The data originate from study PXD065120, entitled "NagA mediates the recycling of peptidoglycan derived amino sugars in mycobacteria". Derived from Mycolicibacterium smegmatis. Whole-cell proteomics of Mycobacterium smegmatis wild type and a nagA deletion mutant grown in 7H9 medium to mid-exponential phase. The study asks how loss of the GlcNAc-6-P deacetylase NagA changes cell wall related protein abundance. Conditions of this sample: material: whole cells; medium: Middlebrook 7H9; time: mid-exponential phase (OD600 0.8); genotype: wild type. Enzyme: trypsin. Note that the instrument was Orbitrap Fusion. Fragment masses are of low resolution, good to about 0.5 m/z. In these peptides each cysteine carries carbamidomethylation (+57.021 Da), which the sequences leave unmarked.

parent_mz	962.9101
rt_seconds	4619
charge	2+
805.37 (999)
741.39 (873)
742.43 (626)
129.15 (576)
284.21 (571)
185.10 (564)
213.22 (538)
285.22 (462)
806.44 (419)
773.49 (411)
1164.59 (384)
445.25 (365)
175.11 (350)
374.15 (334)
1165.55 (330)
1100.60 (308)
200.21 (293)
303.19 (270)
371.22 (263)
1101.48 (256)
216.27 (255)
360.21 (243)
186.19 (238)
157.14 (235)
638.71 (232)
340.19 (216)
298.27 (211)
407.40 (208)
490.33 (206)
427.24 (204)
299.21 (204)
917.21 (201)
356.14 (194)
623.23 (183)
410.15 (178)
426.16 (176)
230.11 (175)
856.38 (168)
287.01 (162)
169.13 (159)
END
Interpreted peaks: 490.33 (y3); 805.37 (y6); 1164.59 (y9); 303.19 (b3); 374.15 (b4); 445.25 (b5); 356.14 (b4-H2O); 427.24 (b5-H2O); 157.14 (b2-H2O or y1-H2O); 175.11 (y1 or b2); 806.44 (y6 isotope); 1165.55 (y9 isotope)
Matches:
  SSQAASDNPFDPAM(ox)WER, probability 0.90
Modifications: oxidation on M14; Monoisotopic mass: 1923.8057 Da; Matched intensity: 32%; Backbone bonds with an ion: 6 of 16; From protein: 1,4-dihydroxy-2-naphthoyl-CoA synthase (menB, A0QRD3); Protein positions: 2-18; Organism: Mycolicibacterium smegmatis; Order not fixed by the main ion series: S1-Q3, S6-N8, P9-D11, P12-M14, W15-R17